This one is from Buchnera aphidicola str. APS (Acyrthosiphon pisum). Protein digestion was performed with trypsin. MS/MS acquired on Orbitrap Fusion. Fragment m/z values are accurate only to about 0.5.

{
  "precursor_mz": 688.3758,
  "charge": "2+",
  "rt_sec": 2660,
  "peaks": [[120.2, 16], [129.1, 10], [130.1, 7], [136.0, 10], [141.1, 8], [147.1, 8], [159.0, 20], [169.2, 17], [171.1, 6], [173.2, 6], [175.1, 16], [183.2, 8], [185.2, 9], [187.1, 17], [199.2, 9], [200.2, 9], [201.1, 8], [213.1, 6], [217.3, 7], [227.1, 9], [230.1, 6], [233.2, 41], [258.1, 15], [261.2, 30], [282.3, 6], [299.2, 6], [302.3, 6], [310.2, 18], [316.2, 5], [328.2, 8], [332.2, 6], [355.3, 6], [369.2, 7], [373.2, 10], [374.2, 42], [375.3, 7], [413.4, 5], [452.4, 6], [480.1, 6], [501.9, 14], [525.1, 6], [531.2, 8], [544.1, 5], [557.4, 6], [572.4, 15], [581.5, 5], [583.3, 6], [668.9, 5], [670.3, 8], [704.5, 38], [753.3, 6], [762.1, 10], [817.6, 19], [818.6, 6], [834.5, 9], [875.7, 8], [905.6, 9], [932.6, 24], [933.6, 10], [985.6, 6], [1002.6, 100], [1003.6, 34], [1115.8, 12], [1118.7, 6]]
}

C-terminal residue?
R = arginine.

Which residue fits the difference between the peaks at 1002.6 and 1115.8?
The separation is 113.2, consistent with leucine or isoleucine (L/I) at residue mass 113.1.

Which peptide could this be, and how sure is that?
1. M(+15.99)IIPAFDLINGR: 0.98

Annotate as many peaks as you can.
120.2  imm(F)
175.1  y1
233.2  a2
261.2  b2
328.2  y3-H2O
374.2  b3
375.3  b3 13C
501.9  y9++
572.4  y5
834.5  y7
905.6  y8
985.6  y9-NH3
1002.6  y9
1003.6  y9 13C
1115.8  y10

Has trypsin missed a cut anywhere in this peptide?
Missed cleavages: none.

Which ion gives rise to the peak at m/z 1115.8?
The identity of the m/z 1115.8 peak is y10: the last 10 residues (IPAFDLINGR), charge 1+.

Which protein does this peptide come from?
1-(5-phosphoribosyl)-5-[(5-phosphoribosylamino)methylideneamino] imidazole-4-carboxamide isomerase (hisA, P57205), residues 1 to 12.